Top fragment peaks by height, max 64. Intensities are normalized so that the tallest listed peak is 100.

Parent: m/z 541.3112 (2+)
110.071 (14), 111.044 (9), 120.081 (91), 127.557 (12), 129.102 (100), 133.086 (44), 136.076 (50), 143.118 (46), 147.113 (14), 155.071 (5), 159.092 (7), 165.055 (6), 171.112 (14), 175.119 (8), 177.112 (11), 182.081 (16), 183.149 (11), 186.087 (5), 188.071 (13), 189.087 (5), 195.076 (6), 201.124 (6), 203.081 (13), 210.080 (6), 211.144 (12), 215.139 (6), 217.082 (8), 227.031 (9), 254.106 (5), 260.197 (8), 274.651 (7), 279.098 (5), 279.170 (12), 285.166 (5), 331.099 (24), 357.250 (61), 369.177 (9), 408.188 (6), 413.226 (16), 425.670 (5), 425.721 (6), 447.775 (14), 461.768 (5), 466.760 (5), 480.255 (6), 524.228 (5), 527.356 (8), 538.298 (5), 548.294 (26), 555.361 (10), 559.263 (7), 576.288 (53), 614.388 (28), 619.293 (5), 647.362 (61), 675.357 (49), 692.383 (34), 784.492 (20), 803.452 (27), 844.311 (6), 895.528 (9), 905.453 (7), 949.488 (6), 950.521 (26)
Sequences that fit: {"ARGQYVKFL": "99%"}
Mods: none
Chemical formula: C51H80N14O12
Theoretical neutral mass: 1080.6080 Da
Precursor mass error: -0.2 ppm
Matched intensity: 38%
Bond coverage: 6 of 8
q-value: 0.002
Taxon: Homo sapiens
Neutral mass: 1080.608 Da
Stretches of unproven order: A1-G3
Matched peaks:
imm(F)	120.08
imm(Y)	136.08
y2	279.17
b3	285.17
b4	413.23
b8-18^2	466.76
YVKF internal	538.30
a5	548.29
b5-17	559.26
b5	576.29
a6	647.36
b6	675.36
b7	803.45
b8	950.52
Likely also present: AVQGISGLPLK/2 at m/z 541.83, with y1 147.11, b2 171.11, y2 260.20, y3 357.25, y5 527.36, y6 614.39, y8 784.49

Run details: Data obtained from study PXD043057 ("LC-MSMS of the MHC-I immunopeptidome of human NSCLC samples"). The sample was taken from Homo sapiens. Recorded for this sample: material: lung tumor tissue; clinical group: non-small cell lung carcinoma; extract: MHC class I immunoprecipitation (W6/32), eluted peptides. Undigested sample; no protease applied. For these measurements the instrument was orbitrap.